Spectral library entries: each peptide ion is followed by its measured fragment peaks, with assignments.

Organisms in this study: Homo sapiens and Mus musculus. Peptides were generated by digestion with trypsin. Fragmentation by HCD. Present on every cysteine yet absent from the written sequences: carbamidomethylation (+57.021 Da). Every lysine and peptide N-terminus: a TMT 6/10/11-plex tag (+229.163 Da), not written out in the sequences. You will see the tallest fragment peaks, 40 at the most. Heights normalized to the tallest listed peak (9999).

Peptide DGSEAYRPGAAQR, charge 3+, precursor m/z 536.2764
(110.070,1402)
(136.075,3596) [imm(Y)]
(158.091,1072) [y1-NH3]
(175.118,5285) [y1]
(230.169,3126) [tag ion]
(248.179,2507)
(300.165,1681) [y6++]
(303.144,1422)
(306.158,1604)
(345.196,1042) [b1]
(437.261,2147)
(455.273,1154)
(472.266,1175)
(489.251,1256) [b3]
(495.266,3585) [y9++]
(502.274,1415) [y5]
(503.748,1074)
(504.253,1610)
(504.750,2781) [b7++]
(505.275,3548)
(590.298,1404) [a4]
(599.324,9999) [y6]
(603.307,2579) [y11++]
(617.305,2279) [b10++]
(618.293,4745) [b4]
(631.814,5155) [y12++]
(638.826,3336)
(652.822,3010) [b11++]
(661.337,1676) [a5]
(689.327,5356) [b5]
(702.856,1877)
(716.849,2016) [b12++]
(724.854,1298)
(725.348,4937)
(725.850,6134)
(738.395,1184) [y7-NH3]
(852.385,1236) [b6]
(869.421,1303)
(901.456,1135) [y8-NH3]
(991.455,1132) [b7-NH3]
Match probability: 0.99

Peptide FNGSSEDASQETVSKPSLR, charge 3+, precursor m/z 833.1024
(149.294,615)
(175.118,3000) [y1]
(188.160,528)
(230.170,9477) [tag ion]
(313.206,892)
(343.256,563)
(349.242,1328) [a1]
(376.275,734)
(377.237,1495) [b1]
(406.262,588)
(472.287,2420) [y4]
(491.278,888) [b2]
(492.288,685)
(548.303,626) [b3]
(558.850,845) [y8++]
(559.352,877) [y8++ isotope]
(588.336,715)
(635.337,1015) [b4]
(704.356,663) [b5-H2O]
(722.368,1025) [b5]
(766.433,885) [y12++]
(766.931,1050) [y12++ isotope]
(769.406,9999)
(801.460,559)
(827.754,543)
(851.412,770) [b6]
(916.574,1113) [y6]
(966.436,3134) [b7]
(1015.657,532) [y7]
(1037.464,779) [b8]
(1106.497,584) [b9-H2O]
(1116.691,805) [y8]
(1117.691,1029) [y8 isotope]
(1124.506,705) [b9]
(1135.060,568)
(1154.082,593)
(1162.067,544)
(1162.600,873)
(1171.077,912)
(1245.733,804) [y9]
Match probability: 0.99

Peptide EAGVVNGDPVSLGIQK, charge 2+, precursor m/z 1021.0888
(149.298,782)
(175.118,981)
(176.160,596)
(230.170,9999) [tag ion]
(248.180,684)
(287.098,587) [int NGD]
(322.187,4105)
(331.217,1758) [a1]
(358.228,728)
(359.212,3777) [b1]
(376.275,4186) [y1]
(402.255,679) [a2]
(430.250,2194) [b2]
(487.272,5962) [b3]
(504.335,3157) [y2]
(558.345,3841) [a4]
(585.365,981)
(586.340,6212) [b4]
(617.418,931) [y3]
(657.416,627) [y4-NH3]
(674.439,3449) [y4]
(685.408,3028) [b5]
(700.405,1793)
(787.516,1039) [y5]
(799.454,1047) [b6]
(856.495,777)
(874.554,2829) [y6]
(896.444,608)
(954.468,803) [b8-NH3]
(955.470,995)
(961.562,963)
(971.500,6041) [b8]
(1004.560,2223)
(1012.580,869) [precursor-NH3++]
(1070.677,3902) [y8]
(1071.681,4892) [y8 isotope]
(1168.625,698)
(1243.720,763)
(1357.773,956)
(1885.015,697)
Match probability: 0.99